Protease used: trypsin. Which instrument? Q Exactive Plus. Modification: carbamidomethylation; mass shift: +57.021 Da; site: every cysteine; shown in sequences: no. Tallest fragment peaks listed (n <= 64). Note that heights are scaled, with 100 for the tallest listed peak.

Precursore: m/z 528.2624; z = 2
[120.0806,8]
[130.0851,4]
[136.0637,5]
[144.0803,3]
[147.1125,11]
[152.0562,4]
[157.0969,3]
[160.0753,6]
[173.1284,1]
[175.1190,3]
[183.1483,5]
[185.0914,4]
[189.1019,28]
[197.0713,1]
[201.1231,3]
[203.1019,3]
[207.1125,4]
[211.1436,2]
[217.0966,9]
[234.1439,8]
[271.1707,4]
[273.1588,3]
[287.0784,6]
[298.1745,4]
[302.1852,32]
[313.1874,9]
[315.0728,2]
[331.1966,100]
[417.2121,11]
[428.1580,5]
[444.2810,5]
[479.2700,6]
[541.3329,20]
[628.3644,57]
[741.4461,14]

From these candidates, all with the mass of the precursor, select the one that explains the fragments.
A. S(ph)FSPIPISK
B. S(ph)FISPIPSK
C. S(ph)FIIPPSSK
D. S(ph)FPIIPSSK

Candidate B.

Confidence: confident
Peak identities:
y1 147.1125
y2 234.1439
y3 331.1966
y4 444.2810
y5 541.3329
y5^2 271.1707
y6 628.3644
y7 741.4461
b2 315.0728
b3 428.1580
y1-NH3 130.0851
y3-H2O 313.1874
b2-H3PO4 217.0966
b4-H3PO4 417.2121
a2 287.0784
precursor-H3PO4^2 479.2700
internal SP-CO 157.0969
internal IS-CO 173.1284
internal PI-CO 183.1483
internal SP 185.0914
internal IS 201.1231
internal PI 211.1436
internal ISP 298.1745
immonium F 120.0806